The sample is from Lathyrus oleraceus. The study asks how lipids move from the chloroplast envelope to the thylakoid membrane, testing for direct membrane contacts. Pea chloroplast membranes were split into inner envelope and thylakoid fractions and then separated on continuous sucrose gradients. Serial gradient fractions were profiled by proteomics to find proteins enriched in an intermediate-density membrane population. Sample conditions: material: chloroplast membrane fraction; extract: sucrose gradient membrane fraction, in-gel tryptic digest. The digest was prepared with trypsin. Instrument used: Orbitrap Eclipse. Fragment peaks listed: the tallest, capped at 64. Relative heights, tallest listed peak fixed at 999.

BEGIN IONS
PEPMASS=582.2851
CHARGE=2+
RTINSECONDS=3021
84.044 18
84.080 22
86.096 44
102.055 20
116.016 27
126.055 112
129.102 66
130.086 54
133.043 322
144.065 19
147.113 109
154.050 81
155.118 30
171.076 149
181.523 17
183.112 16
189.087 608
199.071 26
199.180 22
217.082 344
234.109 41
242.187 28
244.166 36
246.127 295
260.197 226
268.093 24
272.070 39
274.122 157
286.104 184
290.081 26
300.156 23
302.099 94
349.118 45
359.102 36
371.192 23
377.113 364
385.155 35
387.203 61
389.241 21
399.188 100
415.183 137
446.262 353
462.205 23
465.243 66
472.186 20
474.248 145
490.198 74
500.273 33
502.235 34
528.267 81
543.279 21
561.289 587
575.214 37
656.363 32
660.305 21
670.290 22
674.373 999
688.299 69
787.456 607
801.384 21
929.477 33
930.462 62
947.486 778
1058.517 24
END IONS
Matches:
- SEC[Carbamidomethyl]LIDGELK - firm
Molecular formula: C48H82N12O19S
Mass error: +1.4 ppm
Intensity explained: 85%
Protein: Protoporphyrinogen oxidase (KIW84_064321, A0A9D5A5Z7)
Residues: 387-396
Taxon: Pisum sativum
Stretches of unproven order: S1-E2
Peaks accounted for: y1 = 147.113, y2 = 260.197, y3 = 389.241, y4 = 446.262, y5 = 561.289, y6 = 674.373, y7 = 787.456, y8 = 947.486, y8++ = 474.248, b2 = 217.082, b3 = 377.113, b4 = 490.198, y1-H2O = 129.102, y1-NH3 = 130.086, y2-H2O = 242.187, y5-H2O = 543.279, y6-H2O = 656.363, y8-H2O = 929.477, y8-NH3 = 930.462, y8-H2O++ = 465.243, y9-H2O = 1058.517, b2-H2O = 199.071, b3-H2O = 359.102, b4-H2O = 472.186, a2 = 189.087, a3 = 349.118, a4 = 462.205, C[Carbamidomethyl]L-CO internal = 246.127, EC[Carbamidomethyl]-H2O internal = 272.070, C[Carbamidomethyl]L internal = 274.122, EC[Carbamidomethyl] internal = 290.081, GEL internal = 300.156, DGE internal = 302.099, IDGE internal = 415.183, C[Carbamidomethyl]LID internal = 502.235, immonium E-H2O = 84.044, immonium K-NH3 = 84.080, immonium L/I = 86.096, immonium E = 102.055, immonium C(cam) = 133.043